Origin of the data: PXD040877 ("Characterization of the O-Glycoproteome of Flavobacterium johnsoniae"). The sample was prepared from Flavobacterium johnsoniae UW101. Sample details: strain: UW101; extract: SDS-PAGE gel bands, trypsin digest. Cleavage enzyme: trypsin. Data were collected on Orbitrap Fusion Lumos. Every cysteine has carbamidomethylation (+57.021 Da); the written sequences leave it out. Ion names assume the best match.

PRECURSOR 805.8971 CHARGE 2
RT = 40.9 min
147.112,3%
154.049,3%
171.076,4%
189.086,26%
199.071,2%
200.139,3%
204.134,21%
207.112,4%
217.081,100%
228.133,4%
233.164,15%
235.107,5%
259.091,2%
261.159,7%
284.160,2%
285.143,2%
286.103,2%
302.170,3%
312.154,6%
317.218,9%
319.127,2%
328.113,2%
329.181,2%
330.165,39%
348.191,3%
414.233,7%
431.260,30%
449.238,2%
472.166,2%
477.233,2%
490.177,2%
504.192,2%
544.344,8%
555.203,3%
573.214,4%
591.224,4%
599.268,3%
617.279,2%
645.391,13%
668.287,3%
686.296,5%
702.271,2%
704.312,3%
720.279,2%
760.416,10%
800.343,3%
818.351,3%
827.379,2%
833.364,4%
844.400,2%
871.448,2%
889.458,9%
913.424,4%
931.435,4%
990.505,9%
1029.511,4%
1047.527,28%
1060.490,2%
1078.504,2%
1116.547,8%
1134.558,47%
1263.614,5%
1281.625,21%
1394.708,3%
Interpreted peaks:
147.112: y1
189.086: a2
199.071: b2-H2O
200.139: internal-IN-CO
204.134: y2
207.112: internal-FS-CO
217.081: b2
228.133: internal-IN
233.164: internal-LF-CO
235.107: internal-FS
261.159: internal-LF
302.170: a3
312.154: b3-H2O
317.218: y3
329.181: internal-TIN
330.165: b3
348.191: internal-LFS
414.233: y4-NH3
431.260: y4
449.238: a4
477.233: b4
544.344: y5
645.391: y6
760.416: y7
833.364: b8-H2O
871.448: y8-H2O
889.458: y8
990.505: y9
1029.511: y10-H2O
1047.527: y10
1116.547: y11-H2O
1134.558: y11
1263.614: y12-H2O
1281.625: y12
1394.708: y13
Peptide: SELFSGTEDTINLGK
Reliability: very high
Modified residues: none; Chemical formula: C69H111N17O27; Theoretical neutral mass: 1609.7835 Da; Precursor mass error: -2.4 ppm; Matched intensity: 86%; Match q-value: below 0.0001; Organism: Flavobacterium johnsoniae; Order taken from the database: S1-E2